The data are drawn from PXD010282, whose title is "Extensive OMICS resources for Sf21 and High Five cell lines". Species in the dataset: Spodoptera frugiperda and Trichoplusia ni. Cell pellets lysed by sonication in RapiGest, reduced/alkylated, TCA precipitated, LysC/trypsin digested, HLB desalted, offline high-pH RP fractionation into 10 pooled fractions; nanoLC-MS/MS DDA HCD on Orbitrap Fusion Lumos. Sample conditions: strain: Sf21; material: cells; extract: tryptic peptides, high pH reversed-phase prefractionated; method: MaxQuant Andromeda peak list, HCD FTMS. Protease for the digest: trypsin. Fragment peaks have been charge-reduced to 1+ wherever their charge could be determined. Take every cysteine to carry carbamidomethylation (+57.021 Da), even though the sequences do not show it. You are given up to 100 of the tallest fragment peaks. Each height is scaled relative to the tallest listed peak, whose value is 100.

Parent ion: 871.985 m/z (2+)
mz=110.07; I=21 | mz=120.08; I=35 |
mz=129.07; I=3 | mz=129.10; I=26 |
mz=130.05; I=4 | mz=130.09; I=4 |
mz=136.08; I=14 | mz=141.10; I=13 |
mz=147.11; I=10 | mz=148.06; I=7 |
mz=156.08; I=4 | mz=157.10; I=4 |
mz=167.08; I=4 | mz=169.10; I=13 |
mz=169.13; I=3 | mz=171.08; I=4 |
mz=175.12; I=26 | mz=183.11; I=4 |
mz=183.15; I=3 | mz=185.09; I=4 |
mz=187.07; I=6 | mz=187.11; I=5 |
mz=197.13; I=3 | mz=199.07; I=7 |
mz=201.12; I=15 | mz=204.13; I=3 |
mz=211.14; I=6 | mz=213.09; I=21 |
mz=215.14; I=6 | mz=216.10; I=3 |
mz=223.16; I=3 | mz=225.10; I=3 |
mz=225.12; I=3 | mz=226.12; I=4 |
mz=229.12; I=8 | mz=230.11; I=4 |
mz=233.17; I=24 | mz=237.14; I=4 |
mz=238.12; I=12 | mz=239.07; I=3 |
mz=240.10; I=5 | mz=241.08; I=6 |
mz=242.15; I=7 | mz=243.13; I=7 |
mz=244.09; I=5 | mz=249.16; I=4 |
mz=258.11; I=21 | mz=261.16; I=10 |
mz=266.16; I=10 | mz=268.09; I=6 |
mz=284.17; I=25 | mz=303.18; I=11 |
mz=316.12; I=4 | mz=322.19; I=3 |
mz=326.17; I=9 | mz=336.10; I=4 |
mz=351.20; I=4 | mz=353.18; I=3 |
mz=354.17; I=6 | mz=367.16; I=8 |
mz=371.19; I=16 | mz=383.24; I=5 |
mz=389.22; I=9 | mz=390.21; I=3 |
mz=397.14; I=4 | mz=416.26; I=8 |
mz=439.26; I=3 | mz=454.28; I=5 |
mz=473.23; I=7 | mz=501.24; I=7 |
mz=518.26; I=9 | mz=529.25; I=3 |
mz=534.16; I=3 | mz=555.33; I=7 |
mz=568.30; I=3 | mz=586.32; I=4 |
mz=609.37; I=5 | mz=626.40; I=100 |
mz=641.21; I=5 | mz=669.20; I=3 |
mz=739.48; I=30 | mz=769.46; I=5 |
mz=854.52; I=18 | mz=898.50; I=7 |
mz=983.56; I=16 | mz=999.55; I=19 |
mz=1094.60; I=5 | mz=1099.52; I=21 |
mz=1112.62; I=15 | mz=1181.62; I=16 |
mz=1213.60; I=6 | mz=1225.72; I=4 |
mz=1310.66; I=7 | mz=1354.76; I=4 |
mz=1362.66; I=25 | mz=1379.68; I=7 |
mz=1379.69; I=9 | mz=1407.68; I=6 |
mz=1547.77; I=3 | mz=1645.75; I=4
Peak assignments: 147.11 (y1 +K), 284.17 (y2 +H), 383.24 (y3 +V), 454.28 (y4 +A), 555.33 (y5 +T), 769.46 (y7 +TI), 898.50 (y8 +E), 999.55 (y9 +T), 1112.62 (y10 +L), 1225.72 (y11 +L), 1354.76 (y12 +E), 261.16 (b2 +FL), 389.22 (b3 +Q), 518.26 (b4 +E), 129.10 (y1-H2O), 130.09 (y1-NH3), 266.16 (y2-H2O), 501.24 (b4-NH3), 233.17 (a2), 353.18 (internal LQE-H2O), 371.19 (internal LQE), 110.07 (Imm-H), 120.08 (Imm-F)
Best hit: FLQELLTETITAVHK (prob. 0.99)
PTMs: none | Molecular formula: C80H131N19O24 | Calculated mass: 1741.9614 Da | Bond coverage: 12 of 14 | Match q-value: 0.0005 | Neutral mass: 1741.955 Da | Order not fixed by the main ion series: F1-L2, T9-I10